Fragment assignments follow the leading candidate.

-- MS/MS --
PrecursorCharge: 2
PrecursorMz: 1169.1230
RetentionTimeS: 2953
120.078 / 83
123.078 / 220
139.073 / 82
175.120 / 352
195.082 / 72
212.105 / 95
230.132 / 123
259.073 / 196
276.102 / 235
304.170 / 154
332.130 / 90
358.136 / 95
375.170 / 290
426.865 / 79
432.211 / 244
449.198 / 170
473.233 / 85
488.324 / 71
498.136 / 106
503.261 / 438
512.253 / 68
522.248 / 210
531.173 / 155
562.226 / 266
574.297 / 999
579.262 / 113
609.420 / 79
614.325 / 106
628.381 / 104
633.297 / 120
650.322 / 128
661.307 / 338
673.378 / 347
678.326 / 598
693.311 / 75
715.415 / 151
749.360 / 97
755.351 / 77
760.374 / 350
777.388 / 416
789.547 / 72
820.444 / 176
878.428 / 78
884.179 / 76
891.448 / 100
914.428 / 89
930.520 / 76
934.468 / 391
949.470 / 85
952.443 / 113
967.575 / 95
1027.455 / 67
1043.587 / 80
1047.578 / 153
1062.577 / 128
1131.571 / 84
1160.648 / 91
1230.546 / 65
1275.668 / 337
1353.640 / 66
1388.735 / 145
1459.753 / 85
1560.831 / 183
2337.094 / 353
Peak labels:
- y1, 175.120
- y4, 503.261
- y5, 574.297
- y7, 820.444
- y8, 934.468
- y9, 1047.578
- y10, 1160.648
- y11, 1275.668
- y12, 1388.735
- y14, 1560.831
- b2, 276.102
- b3, 375.170
- b4, 522.248
- b5, 579.262
- b6, 678.326
- b7, 777.388
- b8, 878.428
- b9, 949.470
- b10, 1062.577
- b2-CH4SO, 212.105
- b2-NH3, 259.073
- b5-NH3, 562.226
- b6-NH3, 661.307
- b7-NH3, 760.374
Match: QM(ox)VFGVVTAIDLLNFVAAQER
Conf.: 99%
Chemical formula: C105H169N27O31S
Theoretical neutral mass: 2336.2199 Da
Precursor mass error: +5.0 ppm
Share of listed intensity explained: 59%
Bond coverage: 16 of 20
Organism: Homo sapiens
Residues whose order the peaks leave open: Q1-M2, F15-V16, A18-E20

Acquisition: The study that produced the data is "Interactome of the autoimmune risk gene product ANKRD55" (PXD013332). The biological source of the sample is Homo sapiens. Proteins were proteolysed with trypsin. Frag. method: CID.